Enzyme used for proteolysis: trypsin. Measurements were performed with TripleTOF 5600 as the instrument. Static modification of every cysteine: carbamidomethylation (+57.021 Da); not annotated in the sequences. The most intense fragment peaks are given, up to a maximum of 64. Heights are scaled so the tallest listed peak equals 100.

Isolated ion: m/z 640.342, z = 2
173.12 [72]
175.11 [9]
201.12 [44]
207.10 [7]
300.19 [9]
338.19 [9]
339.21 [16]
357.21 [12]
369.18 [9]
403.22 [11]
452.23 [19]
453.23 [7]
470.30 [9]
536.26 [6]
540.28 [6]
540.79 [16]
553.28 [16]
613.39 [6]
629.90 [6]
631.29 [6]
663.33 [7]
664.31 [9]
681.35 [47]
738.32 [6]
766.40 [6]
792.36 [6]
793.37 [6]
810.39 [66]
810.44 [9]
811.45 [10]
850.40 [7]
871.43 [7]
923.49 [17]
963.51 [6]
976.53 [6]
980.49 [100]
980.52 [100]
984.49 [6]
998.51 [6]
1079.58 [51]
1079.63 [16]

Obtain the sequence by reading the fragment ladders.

With a charge of 2+, the precursor at m/z 640.342 amounts to 1278.669 Da as a neutral molecule.

The y series goes from the C-terminus, and its starting value is water plus a proton (19.018):
y1 175.11: +156.09 = R
y2 338.19: +163.08 = Y
y3 452.23: +114.04 = N
y4 553.28: +101.05 = T
y5 681.35: +128.07 = Q
y6 810.39: +129.04 = E
y7 923.49: +113.10 = L/I
y? 1079.58: +156.09 = possibly R, or G + V (order not shown)
Interval from the last y ion to the full peptide (MH+): 200.10 = possibly A + E, or L/I + S, or T + V (order not shown)

b series, read from the N-terminus, starting from a proton (1.007):
b2 201.12: +200.11 = possibly L/I + S, or T + V (order not shown)
b3 300.19: +99.07 = V
b4 357.21: +57.02 = G
b5 470.30: +113.09 = L/I

The steps fix [gap 200.11]VGLEQTNYR, where a mass stands for residues that they leave open. L stands for leucine or isoleucine, which have the same mass.

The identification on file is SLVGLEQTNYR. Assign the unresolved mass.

200.11 Da is SL, whose residues add up to 200.116.
Peptide mass: 1278.657 Da (calculated).

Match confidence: 99%
Interpreted peaks: 175.11 [y_1 +R], 338.19 [y_2 +Y], 452.23 [y_3 +N], 553.28 [y_4 +T], 681.35 [y_5 +Q], 810.39 [y_6 +E], 923.49 [y_7 +L], 980.49 [y_8 +G], 1079.58 [y_9 +V], 540.28 [y_9^2], 201.12 [b_2 +SL], 300.19 [b_3 +V], 357.21 [b_4 +G], 470.30 [b_5 +L], 536.26 [y_4-17], 663.33 [y_5-18], 664.31 [y_5-17], 792.36 [y_6-18], 793.37 [y_6-17], 453.23 [y_7-18^2], 339.21 [b_4-18], 810.44 [b_8-18], 811.45 [b_8-17], 173.12 [a_2]